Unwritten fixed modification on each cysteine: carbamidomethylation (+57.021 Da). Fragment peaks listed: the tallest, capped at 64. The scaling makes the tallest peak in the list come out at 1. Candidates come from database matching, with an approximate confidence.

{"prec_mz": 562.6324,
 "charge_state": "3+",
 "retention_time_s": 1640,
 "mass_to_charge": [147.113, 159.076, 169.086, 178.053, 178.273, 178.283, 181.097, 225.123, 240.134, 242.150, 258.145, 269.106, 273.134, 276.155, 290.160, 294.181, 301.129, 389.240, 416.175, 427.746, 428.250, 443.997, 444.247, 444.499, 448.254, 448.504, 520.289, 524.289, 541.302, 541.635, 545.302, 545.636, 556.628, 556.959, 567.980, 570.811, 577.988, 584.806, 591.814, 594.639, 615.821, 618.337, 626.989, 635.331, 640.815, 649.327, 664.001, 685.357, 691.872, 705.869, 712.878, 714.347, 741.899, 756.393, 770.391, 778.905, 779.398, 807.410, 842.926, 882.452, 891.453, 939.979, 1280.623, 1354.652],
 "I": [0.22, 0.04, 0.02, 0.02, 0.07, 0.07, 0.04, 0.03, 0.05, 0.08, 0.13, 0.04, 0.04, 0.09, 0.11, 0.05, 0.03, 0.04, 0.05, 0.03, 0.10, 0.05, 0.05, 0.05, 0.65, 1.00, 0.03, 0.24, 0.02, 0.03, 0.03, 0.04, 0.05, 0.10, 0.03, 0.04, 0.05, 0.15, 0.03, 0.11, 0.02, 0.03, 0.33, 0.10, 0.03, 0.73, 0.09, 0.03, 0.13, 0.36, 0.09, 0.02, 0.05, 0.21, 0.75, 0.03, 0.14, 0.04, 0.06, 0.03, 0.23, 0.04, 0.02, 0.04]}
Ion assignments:
147.113 → y1+
276.155 → y2+
389.240 → y3+
615.821 → y10++
524.289 → y13+++
427.746 → b7++
520.289 → b9++
584.806 → b10++
649.327 → b11++
705.869 → b12++
770.391 → b13++
258.145 → y2-H2O+
685.357 → y11-NH3++
741.899 → y12-NH3++
1280.623 → b11-NH3+
640.815 → b11-NH3++
159.076 → a2+
556.628 → precursor-H2O+++
556.959 → precursor-NH3+++
Possible peptides:
1. DALRLREANEEIEK: confident
PTMs: none
Mass error: +0.6 ppm
Backbone bonds with an ion: 8 of 13
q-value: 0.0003
Organism: Homo sapiens
Order not shown by the fragments: A2-R4, L5-E7, A8-N9

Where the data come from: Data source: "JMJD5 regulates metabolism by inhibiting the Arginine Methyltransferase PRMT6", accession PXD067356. The study covers Homo sapiens and Mus musculus. Proteins were subjected to digestion with trypsin. Acquisition: HCD on Orbitrap Fusion Lumos.